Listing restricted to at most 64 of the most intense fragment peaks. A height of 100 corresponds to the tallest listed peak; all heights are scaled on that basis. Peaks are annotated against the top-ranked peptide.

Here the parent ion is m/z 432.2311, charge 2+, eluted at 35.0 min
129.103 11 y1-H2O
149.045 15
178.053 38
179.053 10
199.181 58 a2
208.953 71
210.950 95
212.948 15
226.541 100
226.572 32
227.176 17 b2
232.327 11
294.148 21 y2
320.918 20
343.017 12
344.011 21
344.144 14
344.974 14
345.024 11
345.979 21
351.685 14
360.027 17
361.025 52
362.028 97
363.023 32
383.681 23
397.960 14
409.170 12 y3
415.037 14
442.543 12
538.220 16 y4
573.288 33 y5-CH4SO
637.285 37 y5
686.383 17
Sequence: IIVEDM[+15.9949]K
Confidence: 99%
Next best: none
Formula: C37H66N8O13S; Calculated monoisotopic mass: 862.4470 Da; Cleavages seen: 4 of 6; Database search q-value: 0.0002; Species: Fervidobacterium gondwanense; Order taken from the database: M6-K7

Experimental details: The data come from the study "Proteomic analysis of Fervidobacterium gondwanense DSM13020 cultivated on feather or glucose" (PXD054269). Biological source: Fervidobacterium gondwanense DSM 13020. Sample details: strain: DSM 13020; genome: CP126501. Cleavage enzyme: trypsin. Mass spectrometer: Orbitrap Exploris 480.